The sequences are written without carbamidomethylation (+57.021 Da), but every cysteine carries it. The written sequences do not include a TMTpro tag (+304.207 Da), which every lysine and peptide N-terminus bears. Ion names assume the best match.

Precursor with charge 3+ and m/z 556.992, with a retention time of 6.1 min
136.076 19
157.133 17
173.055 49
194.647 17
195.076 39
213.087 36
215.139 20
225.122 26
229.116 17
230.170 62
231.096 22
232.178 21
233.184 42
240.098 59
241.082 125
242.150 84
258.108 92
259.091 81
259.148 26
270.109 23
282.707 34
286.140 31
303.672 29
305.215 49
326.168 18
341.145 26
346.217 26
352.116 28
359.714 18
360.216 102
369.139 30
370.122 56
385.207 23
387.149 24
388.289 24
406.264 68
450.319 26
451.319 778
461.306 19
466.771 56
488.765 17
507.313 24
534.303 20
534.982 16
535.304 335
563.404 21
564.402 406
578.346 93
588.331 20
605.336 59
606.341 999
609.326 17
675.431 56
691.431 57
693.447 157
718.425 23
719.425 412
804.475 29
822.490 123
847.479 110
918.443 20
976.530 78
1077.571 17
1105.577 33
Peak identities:
451.319  y1
564.402  y2
282.707  y2++
693.447  y3
822.490  y4
406.264  b1
535.304  b2
606.341  b3
719.425  b4
847.479  b5
976.530  b6
1105.577  b7
675.431  y3-H2O
804.475  y4-H2O
466.771  y5-H2O++
588.331  b3-H2O
507.313  a2
578.346  a3
691.431  a4
1077.571  a7
231.096  internal-EE-CO
240.098  internal-QE-H2O
241.082  internal-EE-H2O
242.150  internal-LQ
258.108  internal-QE
259.091  internal-EE
369.139  internal-QEE-H2O
387.149  internal-QEE
305.215  cleaved tag
Rank 1: TEALQEELK - 99%
Cleavages seen: 8 of 8 | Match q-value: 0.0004 | From protein: Microtubule cross-linking factor 3 (MTCL3, Q5TF21) | Residues: 698-706

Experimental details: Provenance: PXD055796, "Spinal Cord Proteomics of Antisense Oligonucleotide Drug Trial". The sample was prepared from Homo sapiens. Digestion enzyme: trypsin. For these measurements the instrument was Orbitrap Astral and fragmentation was done by HCD.